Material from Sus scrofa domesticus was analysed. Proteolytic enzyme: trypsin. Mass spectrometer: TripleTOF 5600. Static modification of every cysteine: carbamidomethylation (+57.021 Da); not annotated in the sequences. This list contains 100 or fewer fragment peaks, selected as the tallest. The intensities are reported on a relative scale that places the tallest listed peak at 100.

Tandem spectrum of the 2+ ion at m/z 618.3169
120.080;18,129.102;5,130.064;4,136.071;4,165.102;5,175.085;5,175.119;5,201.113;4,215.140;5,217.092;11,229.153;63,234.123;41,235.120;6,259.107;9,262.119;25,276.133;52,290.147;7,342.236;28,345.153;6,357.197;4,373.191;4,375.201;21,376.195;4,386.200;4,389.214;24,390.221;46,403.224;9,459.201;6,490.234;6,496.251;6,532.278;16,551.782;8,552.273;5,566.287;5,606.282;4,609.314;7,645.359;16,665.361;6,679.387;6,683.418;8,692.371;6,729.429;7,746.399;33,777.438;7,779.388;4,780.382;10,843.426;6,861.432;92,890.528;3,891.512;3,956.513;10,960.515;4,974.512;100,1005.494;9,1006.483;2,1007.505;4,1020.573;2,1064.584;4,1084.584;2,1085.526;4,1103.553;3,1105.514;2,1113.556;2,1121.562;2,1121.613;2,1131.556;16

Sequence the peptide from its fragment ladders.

Precursor neutral mass is 1234.619 Da (m/z 618.3169, charge state 2+).

We read the y series from the C-terminus, starting from water plus a proton (19.018):
y1 175.119: +156.101 = R
y2 290.147: +115.028 = D
y3 403.224: +113.077 = L/I
y4 532.278: +129.054 = E
y5 645.359: +113.081 = L/I
y6 746.399: +101.040 = T
y7 861.432: +115.033 = D
y8 974.512: +113.080 = L/I
y9 1121.562: +147.050 = F
Whole peptide (MH+) minus the last y ion: 114.06 = N

b series read N-terminus first; origin at a proton (1.007):
b2 262.119: +261.112 = a mass that would fit F + N
b3 375.201: +113.082 = L/I
b4 490.234: +115.033 = D

We match the spectrum to NFLDTLEIDR, calculated mass 1234.619 Da. The mass differences alone cannot distinguish L from I.

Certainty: very high, 99%
Ion assignments: y1 at 175.12, y2 at 290.15, y3 at 403.22, y4 at 532.28, y5 at 645.36, y6 at 746.40, y7 at 861.43, y8 at 974.51, y9 at 1121.56, b2 at 262.12, b3 at 375.20, b4 at 490.23, y3-NH3 at 386.20, y7-H2O at 843.43, y8-H2O at 956.51, y9-H2O at 1103.55, b3-H2O at 357.20, a2 at 234.12, precursor-H2O++ at 609.31, int. TL at 215.14, immonium F at 120.08